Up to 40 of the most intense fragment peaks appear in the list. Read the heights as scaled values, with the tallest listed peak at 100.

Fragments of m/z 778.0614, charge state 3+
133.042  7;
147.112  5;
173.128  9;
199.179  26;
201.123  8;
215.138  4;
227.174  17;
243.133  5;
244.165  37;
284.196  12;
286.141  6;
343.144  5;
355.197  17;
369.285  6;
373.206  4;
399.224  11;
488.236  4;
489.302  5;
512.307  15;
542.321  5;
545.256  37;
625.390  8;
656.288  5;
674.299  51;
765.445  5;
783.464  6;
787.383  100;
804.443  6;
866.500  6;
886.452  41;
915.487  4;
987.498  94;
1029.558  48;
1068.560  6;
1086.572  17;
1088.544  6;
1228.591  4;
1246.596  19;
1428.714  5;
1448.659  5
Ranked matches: {"IIGIDLGTTN[Deamidated]SC[Carbamidomethyl]VTVLEGDEPK": "75%", "IIGIDLGTTNSC[Carbamidomethyl]VTVLEGDEPK at M+1": "20%"}
Observed mass: 2331.162 Da
Peak identities, assuming the first:
- y1 +K, 147.112
- y2 +P, 244.165
- y3 +E, 373.206
- y4 +D, 488.236
- y5 +G, 545.256
- y6 +E, 674.299
- y7 +L, 787.383
- y8 +V, 886.452
- y9 +T, 987.498
- y13, 1448.659
- b2 +II, 227.174
- b3 +G, 284.196
- b5 +ID, 512.307
- b6 +L, 625.390
- b8 +GT, 783.464
- b11 +TN[Deamidated]S, 1086.572
- b12 +C[Carbamidomethyl], 1246.596
- y3-H2O, 355.197
- y6-H2O, 656.288
- b8-H2O, 765.445
- b9-H2O, 866.500
- b11-H2O, 1068.560
- b12-H2O, 1228.591
- b14-H2O, 1428.714
- a2, 199.179
- int. VT-CO, 173.128
- int. VT, 201.123
- int. LE-CO, 215.138
- int. LE, 243.133
- int. GID, 286.141
- int. IGID, 399.224
- imm(C(cam)), 133.042

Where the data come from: Species of origin: Staphylococcus aureus. Digested with trypsin. Mass spectrometer: Orbitrap Fusion Lumos.